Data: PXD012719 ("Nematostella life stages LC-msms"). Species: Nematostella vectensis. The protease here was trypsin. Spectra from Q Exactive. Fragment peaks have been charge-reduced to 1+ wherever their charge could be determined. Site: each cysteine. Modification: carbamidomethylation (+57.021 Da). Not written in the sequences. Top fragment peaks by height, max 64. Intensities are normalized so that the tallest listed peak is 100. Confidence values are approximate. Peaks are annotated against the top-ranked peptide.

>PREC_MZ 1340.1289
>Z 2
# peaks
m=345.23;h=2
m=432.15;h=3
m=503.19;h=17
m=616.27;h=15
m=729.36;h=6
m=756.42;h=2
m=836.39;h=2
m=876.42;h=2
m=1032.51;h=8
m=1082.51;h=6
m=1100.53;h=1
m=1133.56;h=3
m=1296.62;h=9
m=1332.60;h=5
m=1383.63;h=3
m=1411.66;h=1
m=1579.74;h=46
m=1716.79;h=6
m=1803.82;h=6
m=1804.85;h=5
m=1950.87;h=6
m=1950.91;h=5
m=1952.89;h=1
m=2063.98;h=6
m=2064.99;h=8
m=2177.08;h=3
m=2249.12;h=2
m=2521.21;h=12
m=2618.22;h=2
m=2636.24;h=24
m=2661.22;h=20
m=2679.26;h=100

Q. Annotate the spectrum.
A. 345.23 = y3 +LGR; 836.39 = y7; 1032.51 = y9 +PV; 1133.56 = y10 +T; 1296.62 = y11 +Y; 1411.66 = y12 +D; 1579.74 = y14 +PA; 1716.79 = y15 +H; 1803.82 = y16 +S; 1950.91 = y17 +F; 2063.98 = y18 +L; 2177.08 = y19 +I; 2521.21 = y22 +SWA; 432.15 = b3 +[Carbamyl]-DSW; 503.19 = b4 +A; 616.27 = b5 +I; 729.36 = b6 +L; 876.42 = b7 +F; 1100.53 = b9 +SH; 1383.63 = b12 +PAD; 1082.51 = b9-H2O; 2679.26 = p; 2064.99 = y18 isotope

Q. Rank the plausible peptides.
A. [Carbamyl]-DSWAILFSHPADYTPVCTTELGR
ID confidence: 85%

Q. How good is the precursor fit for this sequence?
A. The mass error is -0.1 ppm, as the calculated m/z is 1340.1290.

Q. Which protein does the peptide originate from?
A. Thioredoxin domain-containing protein (NEMVEDRAFT_v1g234225, A7RMT9), residues 28 to 50.